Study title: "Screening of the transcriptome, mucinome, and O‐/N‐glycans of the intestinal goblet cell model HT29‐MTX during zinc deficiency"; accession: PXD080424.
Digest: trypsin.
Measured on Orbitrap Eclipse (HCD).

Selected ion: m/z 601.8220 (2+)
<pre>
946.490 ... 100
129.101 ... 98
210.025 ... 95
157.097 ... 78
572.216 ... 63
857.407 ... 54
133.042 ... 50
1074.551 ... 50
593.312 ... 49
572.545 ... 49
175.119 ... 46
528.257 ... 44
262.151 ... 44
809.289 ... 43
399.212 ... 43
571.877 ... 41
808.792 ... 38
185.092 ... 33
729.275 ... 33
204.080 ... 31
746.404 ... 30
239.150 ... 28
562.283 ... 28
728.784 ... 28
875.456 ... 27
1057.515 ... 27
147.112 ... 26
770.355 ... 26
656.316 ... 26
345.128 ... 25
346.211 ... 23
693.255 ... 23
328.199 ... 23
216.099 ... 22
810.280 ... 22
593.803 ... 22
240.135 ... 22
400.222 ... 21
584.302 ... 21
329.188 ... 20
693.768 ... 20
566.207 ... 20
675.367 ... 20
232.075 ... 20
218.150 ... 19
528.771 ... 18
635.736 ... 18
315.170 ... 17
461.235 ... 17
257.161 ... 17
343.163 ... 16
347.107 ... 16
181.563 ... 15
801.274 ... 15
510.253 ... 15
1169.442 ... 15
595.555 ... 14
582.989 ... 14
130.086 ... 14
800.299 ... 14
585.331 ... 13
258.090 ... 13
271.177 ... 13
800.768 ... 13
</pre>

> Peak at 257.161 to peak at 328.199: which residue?
Observed 71.038, residue mass 71.037, matched to alanine (A).

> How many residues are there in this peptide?
It contains 10 residues.

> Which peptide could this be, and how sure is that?
KQAEILQ(+0.98)ESR
Confidence: 90%

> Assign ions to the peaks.
175.119 is y1, 239.150 is b2-H2O, 240.135 is b2-NH3, 257.161 is b2, 262.151 is y2, 328.199 is b3, 528.771 is y9-H2O 2+, 593.312 is p-NH3 2+, 746.404 is y6, 875.456 is y7, 946.490 is y8, 1057.515 is y9-NH3, 1074.551 is y9